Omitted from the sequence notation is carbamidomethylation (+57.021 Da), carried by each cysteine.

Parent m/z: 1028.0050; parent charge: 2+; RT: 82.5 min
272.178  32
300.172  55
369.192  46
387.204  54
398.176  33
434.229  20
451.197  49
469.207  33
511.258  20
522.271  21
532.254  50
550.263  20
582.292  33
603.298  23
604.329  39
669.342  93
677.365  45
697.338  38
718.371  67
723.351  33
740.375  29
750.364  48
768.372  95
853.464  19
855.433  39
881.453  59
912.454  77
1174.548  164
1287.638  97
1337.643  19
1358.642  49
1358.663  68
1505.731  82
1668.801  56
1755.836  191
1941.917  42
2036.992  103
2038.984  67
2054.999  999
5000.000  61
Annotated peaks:
ion	m/z
prec	2054.999
y16	1755.836
y11	1174.548
y12	1287.638
b6	768.372
a5	669.342
y14	1505.731
y9	912.454
y13	1358.663
y7	718.371
b7	881.453
y15	1668.801
b2	300.172
b3	387.204
b4-18	532.254
b6-18	750.364
b3-18	369.192
y17	1941.917
y8	855.433
y6	604.329
b5	697.338
internal SYFA	469.207
a2	272.178
a6	740.375
a4	522.271
b4	550.263
y4	434.229
b11	1337.643
a7	853.464
Sequence: LWSYFAIFDGHNGIDTAK (prob. 99%)
Mods: none; Calculated mass: 2053.9898 Da; Mass error: +2.8 ppm; Share of listed intensity explained: 84%; Backbone bonds with an ion: 12 of 17; Neutral mass: 2053.995 Da; Order not fixed by the main ion series: F8-D9, G13-I14, D15-K18

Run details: Sample source (organism): Adineta vaga. Sample details: material: whole animal soluble protein extract. Protease: trypsin. The measurements were made on timsTOF Pro.